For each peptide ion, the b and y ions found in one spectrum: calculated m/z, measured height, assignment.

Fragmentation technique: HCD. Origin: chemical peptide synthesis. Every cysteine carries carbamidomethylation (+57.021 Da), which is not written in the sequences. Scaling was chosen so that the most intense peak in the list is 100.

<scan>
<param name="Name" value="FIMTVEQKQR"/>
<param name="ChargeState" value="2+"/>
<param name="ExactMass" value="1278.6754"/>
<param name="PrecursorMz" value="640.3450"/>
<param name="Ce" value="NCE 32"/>
<masses>1019.530 888.490 510.269 261.160 688.374 787.442 559.331 175.119 444.749 566.811 394.225 431.272 303.178 493.248 392.200</masses>
<heights>100 62 56 55 51 36 19 18 18 15 8 7 6 6 5</heights>
<label>"y8" "y7" "y8++" "b2" "y5" "y6" "y4" "y1" "y7++" "y9++" "y6++" "y3" "y2" "b4" "b3"</label>
</scan>

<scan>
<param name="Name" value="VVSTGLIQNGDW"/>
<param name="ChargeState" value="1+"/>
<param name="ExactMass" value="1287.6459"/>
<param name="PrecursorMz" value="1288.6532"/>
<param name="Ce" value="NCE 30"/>
<masses>557.329 619.247 670.413 205.097 444.245 491.188 320.124 732.331 798.472 199.144 286.176 377.146 912.515</masses>
<heights>100 75 38 34 29 27 23 22 16 13 12 10 10</heights>
<label>"b6" "y5" "b7" "y1" "b5" "y4" "y2" "y6" "b8" "b2" "b3" "y3" "b9"</label>
</scan>

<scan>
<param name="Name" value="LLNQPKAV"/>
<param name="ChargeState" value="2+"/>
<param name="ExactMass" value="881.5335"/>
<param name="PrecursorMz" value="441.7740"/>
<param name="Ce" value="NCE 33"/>
<masses>414.271 656.373 227.175 769.457 317.218 118.086 189.123 341.218 542.330 469.277 765.462 328.690</masses>
<heights>100 33 22 13 10 7 6 5 4 3 2 1</heights>
<label>"y4" "y6" "b2" "y7" "y3" "y1" "y2" "b3" "y5" "b4" "b7" "y6++"</label>
</scan>

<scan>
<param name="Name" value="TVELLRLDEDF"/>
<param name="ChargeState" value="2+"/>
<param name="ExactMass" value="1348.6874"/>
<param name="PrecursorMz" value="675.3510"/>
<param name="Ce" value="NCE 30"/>
<masses>1149.579 201.123 330.166 1020.536 907.452 166.086 1184.616 281.113 794.368 940.546 1069.589 712.435 443.250 825.519</masses>
<heights>100 69 40 34 27 26 20 18 18 13 12 9 8 5</heights>
<label>"y9" "b2" "b3" "y8" "y7" "y1" "b10" "y2" "y6" "b8" "b9" "b6" "b4" "b7"</label>
</scan>

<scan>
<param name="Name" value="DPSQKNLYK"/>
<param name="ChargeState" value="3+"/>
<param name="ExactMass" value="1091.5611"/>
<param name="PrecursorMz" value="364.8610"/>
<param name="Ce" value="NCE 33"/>
<masses>147.113 310.176 440.748 423.260 665.398 537.303 300.119 213.087 212.134 489.274 880.489 333.203 397.232</masses>
<heights>100 79 42 32 28 27 18 14 8 8 8 5 3</heights>
<label>"y1" "y2" "y7++" "y3" "y5" "y4" "b3" "b2" "y3++" "y8++" "y7" "y5++" "y6++"</label>
</scan>

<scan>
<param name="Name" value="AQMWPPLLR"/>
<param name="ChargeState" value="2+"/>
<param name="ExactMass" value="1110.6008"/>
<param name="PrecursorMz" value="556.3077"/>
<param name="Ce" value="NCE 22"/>
<masses>595.393 912.512 200.103 781.472 331.143 517.223 456.760 298.200 498.340 175.119 520.789 614.276 288.203 391.240 937.496</masses>
<heights>100 47 46 35 32 27 8 4 4 2 2 2 1 1 1</heights>
<label>"y5" "y7" "b2" "y6" "b3" "b4" "y7++" "y5++" "y4" "y1" "y8++" "b5" "y2" "y6++" "b8"</label>
</scan>

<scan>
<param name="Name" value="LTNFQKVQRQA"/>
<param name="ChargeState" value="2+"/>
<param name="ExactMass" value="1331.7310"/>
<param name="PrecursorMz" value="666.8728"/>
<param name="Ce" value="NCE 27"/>
<masses>559.807 601.342 729.437 857.495 502.273 329.182 622.349 1118.607 215.139 1004.564 374.215 558.320 502.785 476.250 831.472 604.309 218.114 959.531</masses>
<heights>100 45 41 37 34 30 27 26 25 24 21 20 16 13 13 10 7 5</heights>
<label>"y9++" "y5" "y6" "y7" "y4" "b3" "b10++" "y9" "b2" "y8" "y3" "b9++" "y8++" "b4" "b7" "b5" "y2" "b8"</label>
</scan>

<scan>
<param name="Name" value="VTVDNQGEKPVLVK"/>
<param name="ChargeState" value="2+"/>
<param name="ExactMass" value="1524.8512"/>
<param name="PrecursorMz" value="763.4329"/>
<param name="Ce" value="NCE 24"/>
<masses>663.375 869.545 147.113 556.327 555.386 713.899 613.841 246.181 1280.684 683.481 1226.674 1379.753 359.265 640.846 1111.647 657.320 201.123 997.604 415.219 843.384 971.479 1167.600 1325.742 690.380 529.262 499.306 584.304</masses>
<heights>100 66 55 55 53 50 49 44 38 36 32 30 29 27 27 24 23 21 18 16 16 16 13 12 11 7 6</heights>
<label>"y12++" "y8" "y1" "y10++" "y5" "y13++" "y11++" "y2" "b12" "y6" "y11" "b13" "y3" "b12++" "y10" "b6" "b2" "y9" "b4" "b8" "b9" "b11" "y12" "b13++" "b5" "y9++" "b11++"</label>
</scan>

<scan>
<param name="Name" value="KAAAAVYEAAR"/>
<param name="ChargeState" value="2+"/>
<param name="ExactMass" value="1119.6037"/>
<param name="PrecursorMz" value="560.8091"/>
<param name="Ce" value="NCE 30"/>
<masses>921.479 850.442 779.405 200.139 609.299 708.367 271.176 342.214 175.119 413.251 446.236 512.319 317.193 246.156 675.382</masses>
<heights>100 43 36 33 28 26 16 11 7 7 6 6 5 2 1</heights>
<label>"y9" "y8" "y7" "b2" "y5" "y6" "b3" "b4" "y1" "b5" "y4" "b6" "y3" "y2" "b7"</label>
</scan>

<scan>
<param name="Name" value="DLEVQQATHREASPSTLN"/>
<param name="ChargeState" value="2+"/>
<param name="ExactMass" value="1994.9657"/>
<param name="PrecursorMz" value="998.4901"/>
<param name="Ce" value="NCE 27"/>
<masses>531.277 875.921 932.463 358.161 229.118 618.309 733.355 819.913 825.398 940.977 1111.549 457.229 884.435 1212.597 1283.634 1465.703</masses>
<heights>100 100 100 83 33 33 33 33 33 33 33 17 17 17 17 17</heights>
<label>"y5" "b16++" "b17++" "b3" "b2" "y6" "b13++" "y15++" "b15++" "y17++" "y10" "b4" "y16++" "y11" "y12" "b13"</label>
</scan>

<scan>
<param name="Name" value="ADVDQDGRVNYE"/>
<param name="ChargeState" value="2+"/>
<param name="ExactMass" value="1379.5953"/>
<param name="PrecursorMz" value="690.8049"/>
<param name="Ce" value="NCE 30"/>
<masses>1095.470 852.385 311.124 980.443 1070.486 737.358 187.071 148.060 286.140 401.167 857.375 956.443 617.278 1194.539 535.747 490.725 524.235 680.336 1233.549 529.225 425.167 429.191 644.252 369.182 655.286</masses>
<heights>100 76 69 61 59 56 48 30 30 26 24 23 14 14 10 7 7 7 7 6 5 5 5 3 3</heights>
<label>"y9" "y7" "y2" "y8" "b10" "y6" "b2" "y1" "b3" "b4" "b8" "b9" "b11++" "y10" "b10++" "y8++" "y4" "y5" "b11" "b5" "y3" "b8++" "b6" "y6++" "y11++"</label>
</scan>

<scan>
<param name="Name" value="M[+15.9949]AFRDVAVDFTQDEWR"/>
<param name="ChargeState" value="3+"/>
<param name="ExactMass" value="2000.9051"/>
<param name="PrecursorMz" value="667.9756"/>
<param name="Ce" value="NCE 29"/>
<masses>807.382 834.374 733.326 1021.477 1096.469 605.268 981.442 736.345 404.195 906.450 511.242 490.241 175.119 361.198 368.676 319.142 637.276 1168.546 417.691 453.729 1195.538 219.080 491.225 1266.575 367.167 892.424</masses>
<heights>100 80 74 64 62 58 40 33 32 31 30 27 26 26 24 12 12 12 11 11 9 7 7 6 5 3</heights>
<label>"b7" "y6" "y5" "b9" "y8" "y4" "y7" "b6" "b7++" "b8" "b9++" "y3" "y1" "y2" "b6++" "b5++" "b5" "b10" "y6++" "b8++" "y9" "b2" "y7++" "y10" "y5++" "y14++"</label>
</scan>

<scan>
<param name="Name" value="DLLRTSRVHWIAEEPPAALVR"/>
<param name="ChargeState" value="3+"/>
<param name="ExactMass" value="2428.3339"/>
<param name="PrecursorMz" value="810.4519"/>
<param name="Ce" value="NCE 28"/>
<masses>175.119 723.451 853.952</masses>
<heights>100 100 100</heights>
<label>"y1" "y7" "b14++"</label>
</scan>

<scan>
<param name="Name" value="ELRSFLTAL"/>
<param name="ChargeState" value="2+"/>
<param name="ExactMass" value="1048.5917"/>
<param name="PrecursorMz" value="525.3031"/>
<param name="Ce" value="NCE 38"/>
<masses>132.102 746.420 633.336 203.139 847.467 918.504 399.235 486.267 243.134 807.472 304.187 317.171 424.237</masses>
<heights>100 67 66 61 57 31 16 13 3 3 2 2 2</heights>
<label>"y1" "b6" "b5" "y2" "b7" "b8" "b3" "b4" "b2" "y7" "y3" "b5++" "b7++"</label>
</scan>